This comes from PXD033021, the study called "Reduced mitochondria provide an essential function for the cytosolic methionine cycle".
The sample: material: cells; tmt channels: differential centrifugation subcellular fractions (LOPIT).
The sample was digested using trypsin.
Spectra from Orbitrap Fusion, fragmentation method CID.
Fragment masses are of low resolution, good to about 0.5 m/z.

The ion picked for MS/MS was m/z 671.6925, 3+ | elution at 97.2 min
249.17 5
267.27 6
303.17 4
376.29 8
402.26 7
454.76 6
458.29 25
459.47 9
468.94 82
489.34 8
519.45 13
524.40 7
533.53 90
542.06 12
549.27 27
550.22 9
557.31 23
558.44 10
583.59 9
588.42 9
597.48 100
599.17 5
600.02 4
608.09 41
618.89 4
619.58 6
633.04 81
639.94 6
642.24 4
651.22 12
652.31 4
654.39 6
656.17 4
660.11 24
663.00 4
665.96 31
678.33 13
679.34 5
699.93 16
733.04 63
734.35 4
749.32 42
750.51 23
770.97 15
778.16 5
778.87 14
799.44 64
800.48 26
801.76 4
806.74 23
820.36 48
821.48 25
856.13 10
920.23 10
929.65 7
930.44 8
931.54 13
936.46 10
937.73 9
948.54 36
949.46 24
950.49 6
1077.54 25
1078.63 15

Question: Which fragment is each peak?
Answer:
303.17	y2
402.26	y3
458.29	b2
459.47	b2 M+1
468.94	b6²⁺
519.45	y13³⁺
524.40	b7-H2O²⁺
533.53	b7²⁺
549.27	y4
550.22	y4 M+1
557.31	b3
558.44	b3 M+1
588.42	b8-H2O²⁺
597.48	b8²⁺
608.09	y10²⁺
633.04	b9²⁺
665.96	precursor-H2O³⁺
678.33	y5
679.34	y5 M+1
733.04	b11²⁺
749.32	y6
750.51	y6 M+1
778.87	y13²⁺
799.44	b5
800.48	b5 M+1
806.74	b12²⁺
820.36	y7
821.48	y7 M+1
856.13	b13²⁺
920.23	b14²⁺
930.44	y8-H2O
936.46	b6
948.54	y8
949.46	y8 M+1
1077.54	y9
1078.63	y9 M+1

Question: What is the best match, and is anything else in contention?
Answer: [+229.1629]-IDVIEHEQAAEFVQR [near certain, 99%]

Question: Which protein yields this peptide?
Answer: Structural maintenance of chromosomes protein (PAPYR_1950, A0ABQ8UV10), residues 1337 to 1351.